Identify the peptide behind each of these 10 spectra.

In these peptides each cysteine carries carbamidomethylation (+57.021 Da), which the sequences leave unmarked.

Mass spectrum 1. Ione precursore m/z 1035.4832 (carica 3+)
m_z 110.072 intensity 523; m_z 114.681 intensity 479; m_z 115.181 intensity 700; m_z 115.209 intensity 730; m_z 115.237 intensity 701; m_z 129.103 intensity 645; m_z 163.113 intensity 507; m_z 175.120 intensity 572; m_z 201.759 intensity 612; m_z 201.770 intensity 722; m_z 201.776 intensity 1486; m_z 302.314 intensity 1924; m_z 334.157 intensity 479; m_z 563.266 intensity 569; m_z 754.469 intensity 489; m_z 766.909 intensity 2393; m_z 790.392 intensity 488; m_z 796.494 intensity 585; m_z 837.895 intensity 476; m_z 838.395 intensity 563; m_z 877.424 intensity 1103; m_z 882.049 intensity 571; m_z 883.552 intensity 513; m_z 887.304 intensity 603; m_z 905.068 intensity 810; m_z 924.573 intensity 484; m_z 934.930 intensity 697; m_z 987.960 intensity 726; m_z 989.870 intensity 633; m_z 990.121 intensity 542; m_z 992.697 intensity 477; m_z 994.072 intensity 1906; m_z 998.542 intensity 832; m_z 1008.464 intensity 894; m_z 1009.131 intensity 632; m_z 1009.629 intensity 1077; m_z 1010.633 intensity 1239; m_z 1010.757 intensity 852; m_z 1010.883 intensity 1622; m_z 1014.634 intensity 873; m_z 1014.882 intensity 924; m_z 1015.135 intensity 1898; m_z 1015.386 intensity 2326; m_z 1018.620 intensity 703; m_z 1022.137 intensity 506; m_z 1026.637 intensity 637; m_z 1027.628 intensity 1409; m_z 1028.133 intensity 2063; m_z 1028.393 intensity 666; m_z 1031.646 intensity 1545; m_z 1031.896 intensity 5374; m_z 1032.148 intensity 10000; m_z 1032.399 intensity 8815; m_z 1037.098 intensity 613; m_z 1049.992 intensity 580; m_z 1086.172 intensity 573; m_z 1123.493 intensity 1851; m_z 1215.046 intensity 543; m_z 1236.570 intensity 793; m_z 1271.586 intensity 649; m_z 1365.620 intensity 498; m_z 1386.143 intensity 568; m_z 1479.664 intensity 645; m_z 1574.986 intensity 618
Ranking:
1. LKEAQNTCAM(+15.99)LTTFNEIDMSNIQEMR (fairly high, 90%)
Chemical formula: C127H210N36O46S4
Theoretical neutral mass: 3103.4083 Da
Order not shown by the fragments: L1-F14, Q23-M25
Explained peaks:
175.120,y1
563.266,y4
790.392,y6
877.424,y7
1008.464,y8
1123.493,y9
1236.570,y10
1365.620,y11
1479.664,y12
934.930,b16 2+
1215.046,b21 2+
1271.586,b22 2+

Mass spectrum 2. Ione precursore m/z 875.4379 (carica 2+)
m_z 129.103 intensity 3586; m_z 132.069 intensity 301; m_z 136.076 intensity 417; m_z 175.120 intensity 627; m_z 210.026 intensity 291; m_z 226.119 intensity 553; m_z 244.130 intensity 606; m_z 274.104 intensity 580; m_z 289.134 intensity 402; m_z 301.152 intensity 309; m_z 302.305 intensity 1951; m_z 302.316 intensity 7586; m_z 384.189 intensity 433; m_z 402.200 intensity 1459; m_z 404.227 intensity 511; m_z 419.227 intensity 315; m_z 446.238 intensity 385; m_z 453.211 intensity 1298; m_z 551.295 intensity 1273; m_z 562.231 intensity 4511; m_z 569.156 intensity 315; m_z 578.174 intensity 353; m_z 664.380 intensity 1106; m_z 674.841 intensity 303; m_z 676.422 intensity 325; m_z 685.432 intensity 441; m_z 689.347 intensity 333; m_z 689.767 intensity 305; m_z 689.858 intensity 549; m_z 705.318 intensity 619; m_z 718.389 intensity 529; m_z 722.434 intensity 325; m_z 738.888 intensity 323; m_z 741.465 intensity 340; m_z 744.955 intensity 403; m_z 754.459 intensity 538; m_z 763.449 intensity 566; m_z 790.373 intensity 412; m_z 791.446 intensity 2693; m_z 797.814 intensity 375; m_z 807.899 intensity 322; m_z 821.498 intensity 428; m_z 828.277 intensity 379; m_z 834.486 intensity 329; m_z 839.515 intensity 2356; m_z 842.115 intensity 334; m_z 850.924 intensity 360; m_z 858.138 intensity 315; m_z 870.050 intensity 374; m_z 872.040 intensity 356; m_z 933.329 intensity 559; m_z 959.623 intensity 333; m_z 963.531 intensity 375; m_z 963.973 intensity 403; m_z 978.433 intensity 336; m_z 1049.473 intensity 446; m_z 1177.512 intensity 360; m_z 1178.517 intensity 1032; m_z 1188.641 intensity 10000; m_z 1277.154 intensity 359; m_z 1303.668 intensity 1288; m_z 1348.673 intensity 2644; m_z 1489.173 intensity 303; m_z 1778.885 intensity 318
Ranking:
1. TGDKCPQEAVIFQTR (high, 99%)
Chemical formula: C74H120N22O25S
Theoretical neutral mass: 1748.8516 Da
Order not shown by the fragments: T1-D3, P6-Q7, Q13-T14
Explained peaks:
175.120,y1
404.227,y3
551.295,y4
664.380,y5
763.449,y6
834.486,y7
963.531,y8
1188.641,y10
1348.673,y11
674.841,y11 2+
738.888,y12 2+
274.104,b3
402.200,b4
562.231,b5
384.189,b4-H2O
301.152,internal GDK

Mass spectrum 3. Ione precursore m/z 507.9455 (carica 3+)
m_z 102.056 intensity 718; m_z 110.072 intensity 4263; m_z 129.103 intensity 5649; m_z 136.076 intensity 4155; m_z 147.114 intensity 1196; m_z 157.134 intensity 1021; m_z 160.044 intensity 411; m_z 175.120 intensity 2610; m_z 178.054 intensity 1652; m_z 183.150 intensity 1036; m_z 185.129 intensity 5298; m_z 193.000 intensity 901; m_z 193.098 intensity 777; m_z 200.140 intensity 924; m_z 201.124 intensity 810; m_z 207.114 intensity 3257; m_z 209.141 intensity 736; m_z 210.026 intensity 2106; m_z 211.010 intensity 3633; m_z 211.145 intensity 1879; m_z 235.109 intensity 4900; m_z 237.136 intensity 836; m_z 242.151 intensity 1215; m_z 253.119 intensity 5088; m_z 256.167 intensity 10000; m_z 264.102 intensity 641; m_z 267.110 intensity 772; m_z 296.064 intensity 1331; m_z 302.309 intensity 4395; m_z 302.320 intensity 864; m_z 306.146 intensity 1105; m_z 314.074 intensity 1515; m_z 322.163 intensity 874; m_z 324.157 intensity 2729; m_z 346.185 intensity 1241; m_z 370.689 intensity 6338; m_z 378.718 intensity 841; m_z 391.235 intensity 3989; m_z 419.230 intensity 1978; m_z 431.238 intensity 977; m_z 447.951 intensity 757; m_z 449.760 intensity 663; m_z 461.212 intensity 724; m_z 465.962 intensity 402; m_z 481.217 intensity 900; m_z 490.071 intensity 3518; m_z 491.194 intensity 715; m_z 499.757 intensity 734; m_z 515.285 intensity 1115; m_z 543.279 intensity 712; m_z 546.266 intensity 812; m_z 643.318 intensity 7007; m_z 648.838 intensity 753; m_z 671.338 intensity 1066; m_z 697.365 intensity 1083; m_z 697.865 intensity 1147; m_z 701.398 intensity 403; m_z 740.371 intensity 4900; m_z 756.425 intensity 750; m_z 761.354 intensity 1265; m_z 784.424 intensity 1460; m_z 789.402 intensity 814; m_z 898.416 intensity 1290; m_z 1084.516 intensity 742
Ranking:
1. KPLVSVHSNVDGNR (fairly high, 90%)
Chemical formula: C64H108N22O21
Theoretical neutral mass: 1520.8059 Da
Order not shown by the fragments: L3-V4, S5-V6, S8-V10, G12-N13
Explained peaks:
175.120,y1
346.185,y3
461.212,y4
761.354,y7
898.416,y8
1084.516,y10
648.838,y12 2+
697.365,y13 2+
211.145,b4-NH3 2+
110.072,immonium H
697.865,y13 2+ M+1

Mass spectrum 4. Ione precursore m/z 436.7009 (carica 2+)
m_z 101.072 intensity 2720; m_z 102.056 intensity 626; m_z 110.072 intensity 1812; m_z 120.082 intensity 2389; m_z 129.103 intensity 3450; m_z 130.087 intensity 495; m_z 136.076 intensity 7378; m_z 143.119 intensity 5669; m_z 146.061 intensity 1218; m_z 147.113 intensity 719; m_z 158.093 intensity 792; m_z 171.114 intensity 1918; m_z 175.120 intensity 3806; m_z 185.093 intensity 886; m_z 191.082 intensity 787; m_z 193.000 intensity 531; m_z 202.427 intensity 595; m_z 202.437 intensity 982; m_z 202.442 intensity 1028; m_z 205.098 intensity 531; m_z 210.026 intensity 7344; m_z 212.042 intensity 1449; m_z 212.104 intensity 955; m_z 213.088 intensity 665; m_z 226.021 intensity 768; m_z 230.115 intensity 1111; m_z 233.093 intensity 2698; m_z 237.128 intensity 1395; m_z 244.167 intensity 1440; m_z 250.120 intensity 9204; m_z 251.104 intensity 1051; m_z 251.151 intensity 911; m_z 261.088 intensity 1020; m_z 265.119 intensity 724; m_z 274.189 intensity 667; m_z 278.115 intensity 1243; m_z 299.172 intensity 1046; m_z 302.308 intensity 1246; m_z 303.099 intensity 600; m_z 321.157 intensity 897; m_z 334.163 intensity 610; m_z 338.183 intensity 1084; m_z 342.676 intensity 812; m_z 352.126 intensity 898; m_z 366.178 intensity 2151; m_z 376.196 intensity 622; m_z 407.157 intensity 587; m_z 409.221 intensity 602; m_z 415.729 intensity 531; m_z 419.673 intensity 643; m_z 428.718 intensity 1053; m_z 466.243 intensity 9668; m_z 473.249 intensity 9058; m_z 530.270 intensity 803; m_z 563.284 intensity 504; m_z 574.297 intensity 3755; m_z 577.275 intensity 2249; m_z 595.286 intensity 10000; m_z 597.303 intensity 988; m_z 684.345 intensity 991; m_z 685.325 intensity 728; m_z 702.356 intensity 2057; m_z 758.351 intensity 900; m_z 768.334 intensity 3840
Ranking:
1. NYEGAYR (high, 99%)
Chemical formula: C38H53N11O13
Theoretical neutral mass: 871.3824 Da
Order not shown by the fragments: none
Explained peaks:
175.120,y1
338.183,y2
409.221,y3
466.243,y4
595.286,y5
758.351,y6
278.115,b2
407.157,b3
158.093,y1-NH3
321.157,y2-NH3
577.275,y5-H2O
261.088,b2-NH3
250.120,a2
102.056,immonium E
136.076,immonium Y

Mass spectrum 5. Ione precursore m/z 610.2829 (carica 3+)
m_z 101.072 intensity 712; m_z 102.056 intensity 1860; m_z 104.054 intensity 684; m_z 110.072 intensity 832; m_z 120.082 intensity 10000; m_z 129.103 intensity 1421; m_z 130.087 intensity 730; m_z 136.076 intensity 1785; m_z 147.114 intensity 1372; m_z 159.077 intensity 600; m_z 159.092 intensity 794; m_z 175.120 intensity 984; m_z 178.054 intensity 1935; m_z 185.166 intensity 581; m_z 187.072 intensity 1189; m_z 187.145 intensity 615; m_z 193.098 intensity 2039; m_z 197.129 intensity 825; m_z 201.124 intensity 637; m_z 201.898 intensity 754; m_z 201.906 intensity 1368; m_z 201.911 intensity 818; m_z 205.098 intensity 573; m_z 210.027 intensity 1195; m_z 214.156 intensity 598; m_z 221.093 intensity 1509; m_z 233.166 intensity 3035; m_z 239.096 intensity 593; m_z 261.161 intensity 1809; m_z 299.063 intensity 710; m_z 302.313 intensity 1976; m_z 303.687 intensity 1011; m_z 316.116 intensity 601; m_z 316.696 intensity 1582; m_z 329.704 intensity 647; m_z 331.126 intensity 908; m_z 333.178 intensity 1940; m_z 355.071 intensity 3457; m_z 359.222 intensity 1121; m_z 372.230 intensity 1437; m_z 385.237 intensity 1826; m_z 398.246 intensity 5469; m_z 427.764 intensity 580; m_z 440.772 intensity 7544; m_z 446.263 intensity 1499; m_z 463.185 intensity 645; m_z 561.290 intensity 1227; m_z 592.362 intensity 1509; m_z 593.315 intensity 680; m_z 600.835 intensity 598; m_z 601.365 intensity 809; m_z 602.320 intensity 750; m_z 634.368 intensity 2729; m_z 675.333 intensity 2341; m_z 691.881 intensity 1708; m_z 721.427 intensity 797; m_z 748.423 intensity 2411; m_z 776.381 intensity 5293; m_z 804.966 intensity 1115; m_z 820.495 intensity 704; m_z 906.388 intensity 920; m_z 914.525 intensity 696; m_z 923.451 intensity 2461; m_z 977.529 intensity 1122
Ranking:
1. IFGEESNEFTNDLGEK (high, 99%)
Chemical formula: C79H117N19O31
Theoretical neutral mass: 1827.8163 Da
Order not shown by the fragments: I1-F2, G3-E8, G14-E15
Explained peaks:
147.114,y1
333.178,y3
446.263,y4
561.290,y5
675.333,y6
776.381,y7
923.451,y8
261.161,b2
906.388,b8
129.103,y1-H2O
130.087,y1-NH3
233.166,a2
316.116,internal GEE
331.126,internal ESN
463.185,internal FGEE
102.056,immonium E
120.082,immonium F

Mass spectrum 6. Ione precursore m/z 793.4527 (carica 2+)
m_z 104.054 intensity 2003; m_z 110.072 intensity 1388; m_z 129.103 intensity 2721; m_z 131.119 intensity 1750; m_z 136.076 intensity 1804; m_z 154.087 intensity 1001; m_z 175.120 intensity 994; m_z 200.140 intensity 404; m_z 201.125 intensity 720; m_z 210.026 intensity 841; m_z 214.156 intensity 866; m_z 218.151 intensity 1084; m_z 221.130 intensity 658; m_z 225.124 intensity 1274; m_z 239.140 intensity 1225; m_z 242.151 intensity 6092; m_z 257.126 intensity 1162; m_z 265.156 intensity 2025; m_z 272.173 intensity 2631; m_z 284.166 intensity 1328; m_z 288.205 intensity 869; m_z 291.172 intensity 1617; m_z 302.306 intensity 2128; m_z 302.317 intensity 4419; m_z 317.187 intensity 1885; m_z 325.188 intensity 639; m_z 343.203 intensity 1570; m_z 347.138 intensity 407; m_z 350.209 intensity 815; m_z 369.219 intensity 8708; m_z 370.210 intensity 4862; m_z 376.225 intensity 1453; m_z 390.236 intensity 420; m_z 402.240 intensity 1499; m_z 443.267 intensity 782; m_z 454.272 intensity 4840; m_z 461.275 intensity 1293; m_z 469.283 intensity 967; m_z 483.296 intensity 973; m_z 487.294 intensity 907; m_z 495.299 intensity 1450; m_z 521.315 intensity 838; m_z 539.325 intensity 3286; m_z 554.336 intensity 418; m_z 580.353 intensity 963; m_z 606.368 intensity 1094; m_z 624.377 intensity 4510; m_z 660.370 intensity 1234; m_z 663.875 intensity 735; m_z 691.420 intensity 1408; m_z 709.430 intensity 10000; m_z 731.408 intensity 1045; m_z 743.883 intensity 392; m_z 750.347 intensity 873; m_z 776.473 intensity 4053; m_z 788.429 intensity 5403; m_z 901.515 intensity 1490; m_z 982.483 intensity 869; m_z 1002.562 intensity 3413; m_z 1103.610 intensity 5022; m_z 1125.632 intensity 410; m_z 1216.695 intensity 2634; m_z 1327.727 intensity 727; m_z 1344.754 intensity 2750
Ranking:
1. IQQLTTLGAAQATAKA (high, 99%)
Chemical formula: C68H120N20O23
Theoretical neutral mass: 1584.8835 Da
Order not shown by the fragments: I1-Q2, A10-Q11, T13-A14, K15-A16
Explained peaks:
218.151,y2
390.236,y4
461.275,y5
660.370,y7
731.408,y8
788.429,y9
901.515,y10
1002.562,y11
1103.610,y12
1216.695,y13
1344.754,y14
242.151,b2
370.210,b3
483.296,b4
1125.632,b11
200.140,y2-H2O
201.125,y2-NH3
443.267,y5-H2O
1327.727,y14-NH3
663.875,y14-H2O 2+
225.124,b2-NH3
214.156,a2

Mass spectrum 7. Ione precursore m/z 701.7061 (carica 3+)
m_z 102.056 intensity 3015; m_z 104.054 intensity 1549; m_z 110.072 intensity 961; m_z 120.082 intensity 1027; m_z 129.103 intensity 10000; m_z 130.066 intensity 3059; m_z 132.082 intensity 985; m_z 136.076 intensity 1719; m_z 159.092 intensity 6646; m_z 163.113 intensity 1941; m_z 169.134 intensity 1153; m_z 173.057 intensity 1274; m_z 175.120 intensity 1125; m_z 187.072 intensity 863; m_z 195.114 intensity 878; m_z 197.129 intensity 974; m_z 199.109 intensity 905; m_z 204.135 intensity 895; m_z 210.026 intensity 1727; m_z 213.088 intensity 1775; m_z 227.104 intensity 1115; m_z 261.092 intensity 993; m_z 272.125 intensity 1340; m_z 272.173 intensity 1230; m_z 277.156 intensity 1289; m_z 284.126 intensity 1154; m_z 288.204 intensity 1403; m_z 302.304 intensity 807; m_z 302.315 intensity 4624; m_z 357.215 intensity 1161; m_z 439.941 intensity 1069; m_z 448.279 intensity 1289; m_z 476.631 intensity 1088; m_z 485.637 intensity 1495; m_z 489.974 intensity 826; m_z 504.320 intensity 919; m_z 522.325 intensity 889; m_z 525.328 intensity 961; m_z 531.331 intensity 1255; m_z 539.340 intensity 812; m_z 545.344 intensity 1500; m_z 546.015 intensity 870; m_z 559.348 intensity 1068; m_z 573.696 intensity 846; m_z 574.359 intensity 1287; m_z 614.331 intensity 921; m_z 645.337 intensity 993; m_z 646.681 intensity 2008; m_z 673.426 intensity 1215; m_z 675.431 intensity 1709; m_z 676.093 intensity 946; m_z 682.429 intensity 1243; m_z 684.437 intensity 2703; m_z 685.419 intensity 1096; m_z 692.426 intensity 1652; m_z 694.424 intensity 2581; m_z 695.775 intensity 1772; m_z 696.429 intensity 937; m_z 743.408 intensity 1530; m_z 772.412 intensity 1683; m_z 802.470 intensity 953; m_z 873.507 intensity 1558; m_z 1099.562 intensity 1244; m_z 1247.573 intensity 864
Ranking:
1. KLVCGDQGLGAMAEVGTIVGK (fairly high, 90%)
Chemical formula: C89H155N25O29S2
Theoretical neutral mass: 2102.0864 Da
Order not shown by the fragments: K1-A11, G16-V19, G20-K21
Explained peaks:
204.135,y2
574.359,y6
673.426,y7
802.470,y8
873.507,y9
1099.562,b11
129.103,y1-H2O
102.056,immonium E
104.054,immonium M

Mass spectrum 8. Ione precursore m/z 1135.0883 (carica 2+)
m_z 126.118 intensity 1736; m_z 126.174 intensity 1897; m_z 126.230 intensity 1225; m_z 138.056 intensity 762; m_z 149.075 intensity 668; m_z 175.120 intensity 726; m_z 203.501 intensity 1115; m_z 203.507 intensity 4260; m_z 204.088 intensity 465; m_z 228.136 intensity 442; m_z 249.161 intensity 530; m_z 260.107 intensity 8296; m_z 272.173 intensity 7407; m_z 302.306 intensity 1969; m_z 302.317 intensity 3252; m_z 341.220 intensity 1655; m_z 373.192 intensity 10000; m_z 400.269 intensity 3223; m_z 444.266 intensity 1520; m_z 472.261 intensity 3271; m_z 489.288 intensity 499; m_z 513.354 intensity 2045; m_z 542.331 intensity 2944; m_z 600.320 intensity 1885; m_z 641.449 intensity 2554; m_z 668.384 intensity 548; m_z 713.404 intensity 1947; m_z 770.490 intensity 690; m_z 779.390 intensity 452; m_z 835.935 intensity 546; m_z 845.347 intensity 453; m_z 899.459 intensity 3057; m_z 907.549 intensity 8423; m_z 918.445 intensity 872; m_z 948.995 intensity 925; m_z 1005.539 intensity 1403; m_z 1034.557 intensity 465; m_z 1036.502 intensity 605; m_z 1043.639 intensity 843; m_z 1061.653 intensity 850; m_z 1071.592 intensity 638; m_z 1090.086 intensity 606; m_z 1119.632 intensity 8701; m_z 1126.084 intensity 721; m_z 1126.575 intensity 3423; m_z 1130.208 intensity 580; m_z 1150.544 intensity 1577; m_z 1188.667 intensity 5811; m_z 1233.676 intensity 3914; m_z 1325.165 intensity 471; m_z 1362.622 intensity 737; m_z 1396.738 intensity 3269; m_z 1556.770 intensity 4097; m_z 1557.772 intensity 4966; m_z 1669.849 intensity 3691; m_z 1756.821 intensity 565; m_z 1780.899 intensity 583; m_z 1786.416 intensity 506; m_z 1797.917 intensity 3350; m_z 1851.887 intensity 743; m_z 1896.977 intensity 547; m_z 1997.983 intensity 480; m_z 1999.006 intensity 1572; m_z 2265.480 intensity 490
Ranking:
1. MQLVQLCYNPDHEKLKPR (high, 99%)
Chemical formula: C99H161N29O28S2
Theoretical neutral mass: 2268.1507 Da
Order not shown by the fragments: M1-Q2, P10-D11
Explained peaks:
175.120,y1
272.173,y2
400.269,y3
513.354,y4
641.449,y5
770.490,y6
907.549,y7
1119.632,y9
1233.676,y10
1396.738,y11
1556.770,y12
1669.849,y13
1797.917,y14
899.459,y14 2+
1896.977,y15
948.995,y15 2+
1005.539,y16 2+
260.107,b2
373.192,b3
472.261,b4
600.320,b5
713.404,b6
1036.502,b8
1150.544,b9
1362.622,b11
1756.821,b14
1780.899,y14-NH3
1851.887,b15-H2O
444.266,a4
1126.084,precursor-H2O 2+
1126.575,precursor-NH3 2+
228.136,internal VQ
341.220,internal QLV
1557.772,y12 M+1

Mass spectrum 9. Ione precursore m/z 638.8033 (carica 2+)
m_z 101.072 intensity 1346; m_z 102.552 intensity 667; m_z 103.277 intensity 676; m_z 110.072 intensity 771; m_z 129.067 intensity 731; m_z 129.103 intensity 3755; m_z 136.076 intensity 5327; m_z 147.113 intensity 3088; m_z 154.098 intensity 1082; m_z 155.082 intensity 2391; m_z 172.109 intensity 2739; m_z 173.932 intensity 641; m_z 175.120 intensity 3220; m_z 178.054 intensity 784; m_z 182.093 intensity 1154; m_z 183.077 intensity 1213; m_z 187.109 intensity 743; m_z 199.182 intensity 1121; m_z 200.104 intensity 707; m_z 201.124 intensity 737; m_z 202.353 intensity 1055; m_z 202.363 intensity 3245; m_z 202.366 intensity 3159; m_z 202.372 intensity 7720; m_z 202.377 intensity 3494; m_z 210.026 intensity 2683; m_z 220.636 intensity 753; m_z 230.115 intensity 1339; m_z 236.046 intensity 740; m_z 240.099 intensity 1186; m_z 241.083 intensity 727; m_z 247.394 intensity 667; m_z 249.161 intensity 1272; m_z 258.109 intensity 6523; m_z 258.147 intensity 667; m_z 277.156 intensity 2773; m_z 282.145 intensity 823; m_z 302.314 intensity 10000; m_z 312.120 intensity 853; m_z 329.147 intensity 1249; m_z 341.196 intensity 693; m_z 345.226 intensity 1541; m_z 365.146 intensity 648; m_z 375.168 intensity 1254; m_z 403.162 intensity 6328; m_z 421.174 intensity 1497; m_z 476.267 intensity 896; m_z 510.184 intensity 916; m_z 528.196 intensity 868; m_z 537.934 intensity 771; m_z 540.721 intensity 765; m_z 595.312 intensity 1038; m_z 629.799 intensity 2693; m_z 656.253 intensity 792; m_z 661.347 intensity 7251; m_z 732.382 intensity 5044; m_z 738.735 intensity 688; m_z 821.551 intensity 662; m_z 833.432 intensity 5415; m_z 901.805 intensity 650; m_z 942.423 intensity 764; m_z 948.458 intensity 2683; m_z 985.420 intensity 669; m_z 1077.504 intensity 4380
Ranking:
1. QAEDTAGQMAVR (high, 99%)
Chemical formula: C50H85N17O20S
Theoretical neutral mass: 1275.5877 Da
Order not shown by the fragments: Q1-A2, G7-Q8, A10-V11
Explained peaks:
175.120,y1
345.226,y3
476.267,y4
661.347,y6
732.382,y7
833.432,y8
948.458,y9
1077.504,y10
200.104,b2
329.147,b3
182.093,b2-H2O
183.077,b2-NH3
312.120,b3-NH3
528.196,b5-NH3
656.253,b7-NH3
101.072,a1
172.109,a2
629.799,precursor-H2O 2+
230.115,internal TAG

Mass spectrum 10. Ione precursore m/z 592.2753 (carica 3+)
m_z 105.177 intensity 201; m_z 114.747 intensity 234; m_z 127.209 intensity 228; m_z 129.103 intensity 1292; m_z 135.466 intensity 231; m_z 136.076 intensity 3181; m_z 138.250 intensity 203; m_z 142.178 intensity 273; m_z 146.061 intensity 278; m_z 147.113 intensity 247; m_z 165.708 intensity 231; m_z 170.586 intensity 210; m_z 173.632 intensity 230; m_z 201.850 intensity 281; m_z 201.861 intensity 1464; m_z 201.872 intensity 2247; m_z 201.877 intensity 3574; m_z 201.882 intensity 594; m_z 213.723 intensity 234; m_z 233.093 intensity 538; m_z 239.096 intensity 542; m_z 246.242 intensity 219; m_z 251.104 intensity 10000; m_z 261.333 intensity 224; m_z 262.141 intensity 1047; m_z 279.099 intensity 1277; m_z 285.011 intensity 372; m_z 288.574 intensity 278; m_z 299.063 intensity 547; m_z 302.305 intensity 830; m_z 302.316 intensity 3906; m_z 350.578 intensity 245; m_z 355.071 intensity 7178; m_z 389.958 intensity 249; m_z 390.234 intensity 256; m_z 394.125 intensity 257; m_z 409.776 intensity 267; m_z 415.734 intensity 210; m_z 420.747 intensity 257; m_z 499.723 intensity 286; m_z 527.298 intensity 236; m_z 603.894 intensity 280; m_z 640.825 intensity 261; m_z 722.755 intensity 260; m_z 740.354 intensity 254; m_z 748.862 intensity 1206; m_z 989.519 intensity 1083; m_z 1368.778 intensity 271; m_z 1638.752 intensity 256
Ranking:
1. DYDTYQGNKYHKDK (high, 99%)
Chemical formula: C78H111N21O27
Theoretical neutral mass: 1773.7958 Da
Order not shown by the fragments: D1-Y2, Y5-Q6, G7-Y10
Explained peaks:
147.113,y1
262.141,y2
390.234,y3
527.298,y4
989.519,y8
640.825,y10 2+
748.862,y12 2+
279.099,b2
394.125,b3
129.103,y1-H2O
740.354,y12-NH3 2+
251.104,a2
136.076,immonium Y

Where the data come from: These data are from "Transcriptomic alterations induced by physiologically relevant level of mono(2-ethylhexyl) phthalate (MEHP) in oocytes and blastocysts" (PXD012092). Sample organism: Bos taurus. Conditions of this sample: material: in vitro matured oocytes (pool of 200). Enzyme: trypsin. Measured on Q Exactive.